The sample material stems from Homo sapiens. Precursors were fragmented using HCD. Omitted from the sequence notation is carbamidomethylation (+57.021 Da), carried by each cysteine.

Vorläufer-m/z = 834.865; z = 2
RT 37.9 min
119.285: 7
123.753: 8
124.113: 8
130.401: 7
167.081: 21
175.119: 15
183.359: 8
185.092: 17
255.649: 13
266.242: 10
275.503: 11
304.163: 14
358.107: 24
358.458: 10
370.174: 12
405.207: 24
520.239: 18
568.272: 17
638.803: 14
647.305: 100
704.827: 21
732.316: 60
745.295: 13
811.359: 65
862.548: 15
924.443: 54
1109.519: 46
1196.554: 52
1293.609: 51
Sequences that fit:
#1 EMDPSGQLNEYTER | 99%
Backbone bonds with an ion: 10 of 13
Protein's organism: Homo sapiens
Order taken from the database: E1-M2, G6-Q7, N9-E10
Annotated peaks: 175.119 -> y1; 304.163 -> y2; 405.207 -> y3; 568.272 -> y4; 811.359 -> y6; 924.443 -> y7; 1109.519 -> y9; 1196.554 -> y10; 1293.609 -> y11; 647.305 -> y11(2+); 704.827 -> y12(2+); 745.295 -> b7; 638.803 -> y11-17(2+); 358.107 -> b3-18; 167.081 -> int. PS-18; 185.092 -> int. PS; 370.174 -> int. PSGQ; 520.239 -> int. LNEY